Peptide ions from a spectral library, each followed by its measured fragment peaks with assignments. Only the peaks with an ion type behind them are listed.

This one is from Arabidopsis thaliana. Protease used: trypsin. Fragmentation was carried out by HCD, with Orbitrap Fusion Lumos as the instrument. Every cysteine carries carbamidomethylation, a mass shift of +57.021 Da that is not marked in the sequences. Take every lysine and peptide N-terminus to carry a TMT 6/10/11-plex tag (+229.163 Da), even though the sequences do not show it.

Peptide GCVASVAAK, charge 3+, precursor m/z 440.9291
518.351 999 (y3);
447.314 821 (y2);
686.349 710 (b5-H2O);
376.276 671 (y1);
447.223 668 (b2);
546.291 606 (b3);
704.360 530 (b5);
230.171 490 (intact tag);
617.328 430 (b4);
518.297 253 (a3);
159.113 137 (internal-SV-CO);
704.450 109 (y5);
676.365 102 (a5);
617.419 91 (y4);
419.228 89 (a2);
589.334 78 (a4);
803.428 53 (b6);
187.108 42 (internal-SV);
287.192 37 (b1);
785.416 37 (b6-H2O)
Confidence: high

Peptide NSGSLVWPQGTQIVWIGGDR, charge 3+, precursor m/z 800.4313
787.452 999 (b6);
688.384 714 (b5);
159.092 481 (immonium W);
973.531 366 (b7);
1426.740 319 (y13);
802.422 267 (y7);
575.300 266 (b4);
1201.632 266 (y11);
703.353 250 (y6);
404.190 170 (y4);
915.505 166 (y8);
230.171 160 (intact tag);
226.119 159 (internal-PQ);
660.388 149 (a5);
759.458 121 (a6);
1043.562 121 (y9);
175.119 110 (y1);
945.536 97 (a7);
517.274 90 (y5);
1144.611 71 (y10);
283.140 70 (internal-PQG);
512.249 67 (internal-PQGTQ);
557.289 66 (b4-H2O);
1329.691 65 (y12);
1408.730 52 (y13-H2O);
198.124 51 (internal-PQ-CO);
1312.665 49 (y12-NH3)
Confidence: high

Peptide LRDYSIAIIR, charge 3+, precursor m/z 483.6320
230.171 999 (intact tag);
524.805 736 (b7++);
175.119 684 (y1);
472.325 628 (y4);
307.696 410 (b3++);
597.357 326 (b3-NH3);
581.346 320 (b8++);
136.076 276 (immonium Y);
1048.598 248 (b7);
489.286 225 (b6++);
672.441 223 (y6);
847.452 202 (b5-NH3);
585.409 201 (y5);
835.504 192 (y7);
401.288 169 (y3);
343.255 156 (b1);
271.177 129 (y2-NH3);
760.420 127 (b4-NH3)
Confidence: high

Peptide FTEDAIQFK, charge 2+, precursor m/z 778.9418
230.170 999 (intact tag);
722.358 704 (b4);
835.526 454 (y5);
376.277 448 (y1);
793.395 376 (b5);
523.345 339 (y2);
906.479 317 (b6);
651.404 315 (y3);
377.240 311 (b1);
1034.539 299 (b7);
1180.642 264 (y8);
349.244 175 (a1);
770.432 162 (precursor-NH3++);
764.488 151 (y4);
950.553 139 (y6);
769.935 121 (precursor-H2O++);
1181.613 120 (b8);
478.287 107 (b2);
607.330 92 (b3);
120.081 91 (immonium F)
Confidence: high

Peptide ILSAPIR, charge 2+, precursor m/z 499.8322
614.408 999 (b4);
175.119 903 (y1);
230.171 897 (intact tag);
656.410 612 (y6);
343.255 383 (b1);
368.230 343 (y3-NH3);
543.370 241 (b3);
315.260 236 (a1);
824.542 196 (b6);
596.397 139 (b4-H2O);
158.093 123 (y1-NH3);
456.339 118 (b2)
Confidence: high

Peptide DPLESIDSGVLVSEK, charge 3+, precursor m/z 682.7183
592.351 999 (y3);
691.419 626 (y4);
1143.574 608 (b9);
771.409 433 (b5);
804.504 394 (y5);
376.276 334 (y1);
753.399 310 (b5-H2O);
1242.641 284 (b10);
505.319 261 (y2);
230.170 172 (intact tag);
999.520 164 (b7);
884.493 134 (b6);
555.334 132 (b3);
345.197 120 (b1);
1125.562 89 (b9-H2O);
316.150 85 (internal-SID);
866.484 65 (b6-H2O);
1086.547 59 (b8);
1214.647 55 (a10)
Confidence: high